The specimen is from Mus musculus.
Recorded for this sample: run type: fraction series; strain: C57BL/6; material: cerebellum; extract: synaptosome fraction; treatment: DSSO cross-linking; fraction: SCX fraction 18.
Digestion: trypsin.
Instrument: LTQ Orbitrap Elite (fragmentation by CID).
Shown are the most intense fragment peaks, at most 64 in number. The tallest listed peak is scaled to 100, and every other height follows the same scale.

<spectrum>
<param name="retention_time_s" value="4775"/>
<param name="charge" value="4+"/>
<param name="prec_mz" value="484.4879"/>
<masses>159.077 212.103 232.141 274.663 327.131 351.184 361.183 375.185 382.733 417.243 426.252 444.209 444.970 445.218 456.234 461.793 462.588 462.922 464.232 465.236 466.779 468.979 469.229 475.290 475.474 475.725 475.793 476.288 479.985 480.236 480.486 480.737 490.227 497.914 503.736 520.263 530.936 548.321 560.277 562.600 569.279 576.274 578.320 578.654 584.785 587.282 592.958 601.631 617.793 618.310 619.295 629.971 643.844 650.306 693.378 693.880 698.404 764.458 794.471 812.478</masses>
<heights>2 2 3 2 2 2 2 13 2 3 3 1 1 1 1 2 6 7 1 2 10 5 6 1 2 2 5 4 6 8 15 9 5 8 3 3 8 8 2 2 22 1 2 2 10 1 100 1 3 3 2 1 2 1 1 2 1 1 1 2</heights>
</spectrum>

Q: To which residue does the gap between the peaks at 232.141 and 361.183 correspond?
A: The match is glutamate (E): gap 129.042, residue mass 129.043.

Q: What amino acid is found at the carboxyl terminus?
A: Arginine (R)

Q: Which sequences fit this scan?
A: GTADVTRDLQEMKEEGR (very high, 99%)

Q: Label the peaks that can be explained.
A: y15+++ at 592.958; y14+++ at 569.279; prec-NH3++++ 13C at 480.486; y6++ at 375.185; b11-H2O++ at 584.785; prec-NH3++++ 13C2 at 480.737; y13+++ at 530.936; y12+++ at 497.914; prec-NH3++++ at 480.236; prec-H2O++++ at 479.985; y4 at 490.227; y8++ at 503.736; y10++ at 617.793; b10-H2O++ at 520.263; y2 at 232.141; b2 at 159.077; b3-H2O at 212.103; b7++ at 351.184; b4-H2O at 327.131; b9++ at 465.236; y9++ at 560.277; y3 at 361.183; b12-H2O++ at 650.306; y11+++ at 464.232; y15++++ 13C at 445.218; b5 at 444.209; y15++++ at 444.970; b9-H2O++ at 456.234